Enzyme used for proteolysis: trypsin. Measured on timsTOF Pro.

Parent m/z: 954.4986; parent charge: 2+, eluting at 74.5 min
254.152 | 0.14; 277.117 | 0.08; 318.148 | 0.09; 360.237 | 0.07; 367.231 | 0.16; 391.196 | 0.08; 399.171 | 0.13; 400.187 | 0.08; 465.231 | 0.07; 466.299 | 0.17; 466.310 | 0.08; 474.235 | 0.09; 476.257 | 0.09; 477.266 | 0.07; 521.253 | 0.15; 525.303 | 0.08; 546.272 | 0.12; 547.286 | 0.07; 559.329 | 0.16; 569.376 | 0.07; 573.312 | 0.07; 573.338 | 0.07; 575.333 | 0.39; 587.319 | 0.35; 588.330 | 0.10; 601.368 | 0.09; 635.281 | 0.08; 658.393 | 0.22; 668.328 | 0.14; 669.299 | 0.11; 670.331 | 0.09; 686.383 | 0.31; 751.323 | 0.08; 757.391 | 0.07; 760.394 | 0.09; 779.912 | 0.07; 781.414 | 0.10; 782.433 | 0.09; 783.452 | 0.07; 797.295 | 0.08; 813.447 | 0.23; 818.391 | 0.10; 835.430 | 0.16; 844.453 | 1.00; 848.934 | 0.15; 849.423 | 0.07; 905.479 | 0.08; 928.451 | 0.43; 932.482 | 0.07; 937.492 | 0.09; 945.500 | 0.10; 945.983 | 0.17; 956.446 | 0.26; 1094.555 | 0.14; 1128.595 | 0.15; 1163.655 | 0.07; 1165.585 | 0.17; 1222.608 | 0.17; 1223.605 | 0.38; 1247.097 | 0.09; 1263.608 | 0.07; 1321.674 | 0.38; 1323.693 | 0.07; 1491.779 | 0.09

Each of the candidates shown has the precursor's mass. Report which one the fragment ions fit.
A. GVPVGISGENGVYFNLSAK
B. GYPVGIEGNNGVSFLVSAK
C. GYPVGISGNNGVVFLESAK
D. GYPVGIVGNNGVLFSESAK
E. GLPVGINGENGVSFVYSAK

D - GYPVGIVGNNGVLFSESAK.

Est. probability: 99%
Annotated peaks: 318.15 (b3), 466.30 (int(PVGIV)), 474.24 (b5), 521.25 (y5), 587.32 (b6), 658.39 (a7), 668.33 (y6), 686.38 (b7), 781.41 (y7), 844.45 (y17++), 937.49 (y9), 945.50 (precursor-H2O++), 945.98 (precursor-NH3++), 1165.59 (y11), 1222.61 (y12), 1321.67 (y13), 1491.78 (y15)